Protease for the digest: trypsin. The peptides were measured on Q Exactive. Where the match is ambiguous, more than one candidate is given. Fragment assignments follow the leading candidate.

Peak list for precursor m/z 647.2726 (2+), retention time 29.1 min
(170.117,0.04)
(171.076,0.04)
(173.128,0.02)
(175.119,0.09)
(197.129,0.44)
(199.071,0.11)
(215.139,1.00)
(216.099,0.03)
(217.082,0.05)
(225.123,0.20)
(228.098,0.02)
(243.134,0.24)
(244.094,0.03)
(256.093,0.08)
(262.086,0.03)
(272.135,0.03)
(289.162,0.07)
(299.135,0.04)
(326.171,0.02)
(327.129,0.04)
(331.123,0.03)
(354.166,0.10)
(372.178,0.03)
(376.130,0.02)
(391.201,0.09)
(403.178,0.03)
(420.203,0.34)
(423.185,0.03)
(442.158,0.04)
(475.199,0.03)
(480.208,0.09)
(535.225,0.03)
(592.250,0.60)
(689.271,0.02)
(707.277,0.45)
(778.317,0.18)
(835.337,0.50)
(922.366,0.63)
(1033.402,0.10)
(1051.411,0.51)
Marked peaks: 175.119: y1 +R, 289.162: y2 +N, 420.203: y3 +M, 535.225: y4 +D, 592.250: y5 +G, 707.277: y6 +D, 778.317: y7 +A, 835.337: y8 +G, 922.366: y9 +S, 1051.411: y10 +E, 243.134: b2 +EI, 372.178: b3 +E, 272.135: y2-NH3, 403.178: y3-NH3, 689.271: y6-H2O, 1033.402: y10-H2O, 225.123: b2-H2O, 354.166: b3-H2O, 215.139: a2, 199.071: ES-H2O internal, 216.099: SGA internal, 217.082: ES internal, 244.094: GAD internal, 331.123: SGAD internal
Rank 1: EIESGADGDMNR, firm
Mods: none | Intensity explained: 84% | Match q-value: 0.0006 | Precursor neutral mass: 1292.531 Da | Order not shown by the fragments: E1-I2